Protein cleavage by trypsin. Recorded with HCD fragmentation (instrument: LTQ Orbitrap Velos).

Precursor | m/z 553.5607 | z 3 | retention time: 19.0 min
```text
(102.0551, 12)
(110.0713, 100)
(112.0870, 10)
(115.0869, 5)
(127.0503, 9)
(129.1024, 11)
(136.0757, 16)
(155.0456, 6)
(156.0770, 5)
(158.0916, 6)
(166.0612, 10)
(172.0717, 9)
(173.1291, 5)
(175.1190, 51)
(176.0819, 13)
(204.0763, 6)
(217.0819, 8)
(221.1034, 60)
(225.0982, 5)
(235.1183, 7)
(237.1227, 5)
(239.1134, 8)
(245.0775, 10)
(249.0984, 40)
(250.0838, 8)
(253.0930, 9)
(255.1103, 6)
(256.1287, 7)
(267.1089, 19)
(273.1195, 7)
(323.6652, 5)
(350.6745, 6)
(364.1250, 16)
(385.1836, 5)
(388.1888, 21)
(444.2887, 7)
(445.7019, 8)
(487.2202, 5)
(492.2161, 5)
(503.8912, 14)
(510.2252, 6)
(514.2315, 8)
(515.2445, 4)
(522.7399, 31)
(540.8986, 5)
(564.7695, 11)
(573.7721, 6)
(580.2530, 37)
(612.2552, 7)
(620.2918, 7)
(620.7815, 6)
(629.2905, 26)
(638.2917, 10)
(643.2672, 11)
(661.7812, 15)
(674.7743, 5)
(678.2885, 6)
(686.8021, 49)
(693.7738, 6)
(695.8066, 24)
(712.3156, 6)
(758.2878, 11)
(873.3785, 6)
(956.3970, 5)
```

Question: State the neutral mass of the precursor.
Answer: 1657.660 Da = 3 × (m/z − 1.00728).

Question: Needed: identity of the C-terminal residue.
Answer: Arginine (R).

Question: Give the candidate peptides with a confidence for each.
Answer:
1. GNTYDAM[+15.9949]DEAERDR: 0.99

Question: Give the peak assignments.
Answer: {"imm(E)": 102.06, "imm(R-NH3)": 112.09, "imm(Y)": 136.08, "b2-NH3": 155.05, "y1-NH3": 158.09, "b2": 172.07, "y1": 175.12, "b3-H2O": 255.11, "b3": 273.12, "y5^2+": 323.67, "y6^2+": 388.19, "y7^2+": 445.70, "y10-CH4SO^2+": 580.25, "y10^2+": 612.26}

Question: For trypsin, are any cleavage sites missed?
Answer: Yes, 1: after R12.

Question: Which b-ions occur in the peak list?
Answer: b2 and b3.

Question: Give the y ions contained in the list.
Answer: y1, y5, y6, y7 and y10.